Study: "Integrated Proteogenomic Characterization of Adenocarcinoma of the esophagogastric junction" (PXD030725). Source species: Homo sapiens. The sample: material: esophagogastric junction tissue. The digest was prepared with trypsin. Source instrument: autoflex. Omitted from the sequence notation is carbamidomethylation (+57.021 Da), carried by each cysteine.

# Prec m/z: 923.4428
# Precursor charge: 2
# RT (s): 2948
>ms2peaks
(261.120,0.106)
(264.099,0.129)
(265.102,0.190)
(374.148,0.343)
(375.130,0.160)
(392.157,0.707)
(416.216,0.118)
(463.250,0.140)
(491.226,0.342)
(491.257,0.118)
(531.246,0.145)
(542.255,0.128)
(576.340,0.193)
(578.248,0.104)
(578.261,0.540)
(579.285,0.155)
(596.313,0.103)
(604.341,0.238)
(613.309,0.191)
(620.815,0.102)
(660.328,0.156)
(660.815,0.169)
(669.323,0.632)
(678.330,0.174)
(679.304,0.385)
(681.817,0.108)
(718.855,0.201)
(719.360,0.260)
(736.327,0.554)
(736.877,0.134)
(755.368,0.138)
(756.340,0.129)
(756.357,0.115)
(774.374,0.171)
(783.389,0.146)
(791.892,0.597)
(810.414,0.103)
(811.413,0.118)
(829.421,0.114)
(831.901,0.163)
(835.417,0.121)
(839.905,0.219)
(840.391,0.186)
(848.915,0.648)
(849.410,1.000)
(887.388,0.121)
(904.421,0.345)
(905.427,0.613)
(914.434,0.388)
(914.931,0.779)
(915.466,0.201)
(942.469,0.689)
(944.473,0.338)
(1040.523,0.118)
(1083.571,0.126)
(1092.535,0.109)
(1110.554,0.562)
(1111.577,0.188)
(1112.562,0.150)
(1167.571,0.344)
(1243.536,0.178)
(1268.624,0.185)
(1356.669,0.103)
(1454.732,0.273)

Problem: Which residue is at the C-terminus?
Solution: Residue: methionine (M).

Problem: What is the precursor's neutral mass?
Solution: Evaluating 2 × (m/z − 1.00728) gives 1844.871 Da.

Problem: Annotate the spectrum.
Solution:
y2	264.099
y3	392.157
y4	491.226
y5	578.261
y6	679.304
y7	736.327
y9	904.421
b4	491.257
b5	604.341
b8	942.469
b10	1110.554
b11	1167.571
b12	1268.624
b13++	678.330
b14	1454.732
b15++	791.892
b16++	848.915
y3-H2O	374.148
y3-NH3	375.130
y9-NH3	887.388
b7-H2O	810.414
b10-H2O	1092.535
b13-H2O++	669.323
b14-H2O++	718.855
b14-NH3++	719.360
b15-NH3++	783.389
b16-H2O++	839.905
b16-NH3++	840.391
a4	463.250
a5	576.340
prec-H2O++	914.434
prec-NH3++	914.931
b16++ 13C	849.410

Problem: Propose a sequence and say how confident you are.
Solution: LDVYLSHNPAGTSVQNM 0.99

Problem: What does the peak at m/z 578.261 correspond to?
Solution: That's y5 at m/z 578.261, in other words the last 5 residues (SVQNM), charge 1+.

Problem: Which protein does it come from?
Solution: Gastric triacylglycerol lipase (LIPF, P07098), residues 275 to 291 (shared; other genes: 1).

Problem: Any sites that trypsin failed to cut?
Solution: None were missed.